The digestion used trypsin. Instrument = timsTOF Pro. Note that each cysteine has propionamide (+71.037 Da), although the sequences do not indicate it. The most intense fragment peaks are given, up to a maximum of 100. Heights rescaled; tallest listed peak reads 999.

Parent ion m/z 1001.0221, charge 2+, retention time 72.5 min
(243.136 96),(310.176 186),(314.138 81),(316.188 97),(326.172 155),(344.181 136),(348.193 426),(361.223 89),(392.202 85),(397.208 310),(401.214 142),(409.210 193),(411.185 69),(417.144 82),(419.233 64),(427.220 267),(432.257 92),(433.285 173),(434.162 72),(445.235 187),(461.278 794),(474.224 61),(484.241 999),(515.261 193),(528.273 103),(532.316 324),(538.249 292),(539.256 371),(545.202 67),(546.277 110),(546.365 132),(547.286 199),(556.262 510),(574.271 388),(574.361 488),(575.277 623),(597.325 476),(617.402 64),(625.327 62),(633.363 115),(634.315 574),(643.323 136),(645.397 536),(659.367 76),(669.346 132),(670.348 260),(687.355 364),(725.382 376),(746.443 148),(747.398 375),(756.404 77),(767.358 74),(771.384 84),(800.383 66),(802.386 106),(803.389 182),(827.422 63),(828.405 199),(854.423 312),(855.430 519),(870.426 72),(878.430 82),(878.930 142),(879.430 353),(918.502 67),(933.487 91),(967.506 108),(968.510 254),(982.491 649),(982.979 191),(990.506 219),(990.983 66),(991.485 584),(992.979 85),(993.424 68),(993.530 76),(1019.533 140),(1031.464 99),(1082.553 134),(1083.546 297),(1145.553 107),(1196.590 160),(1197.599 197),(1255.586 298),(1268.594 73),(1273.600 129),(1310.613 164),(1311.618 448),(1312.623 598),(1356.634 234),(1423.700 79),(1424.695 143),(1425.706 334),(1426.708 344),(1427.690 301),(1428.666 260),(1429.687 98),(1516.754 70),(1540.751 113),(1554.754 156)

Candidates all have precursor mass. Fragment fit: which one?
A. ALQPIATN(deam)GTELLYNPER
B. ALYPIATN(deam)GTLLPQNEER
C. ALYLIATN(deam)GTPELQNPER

C, sequence ALYLIATN(deam)GTPELQNPER. Ion types: b and y; matched: 3 for A, 2 for B and 18 for C.

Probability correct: 0.95
Fragment matches: 348.193 = b3, 401.214 = y3, 433.285 = a4, 461.278 = b4, 515.261 = y4, 546.365 = a5, 574.361 = b5, 617.402 = a6, 643.323 = y5, 645.397 = b6, 746.443 = b7, 756.404 = y6, 827.422 = y15^2, 918.502 = b9, 982.491 = y8, 1019.533 = b10, 1083.546 = y9, 1255.586 = y11, 1356.634 = y12, 1427.690 = y13, 1540.751 = y14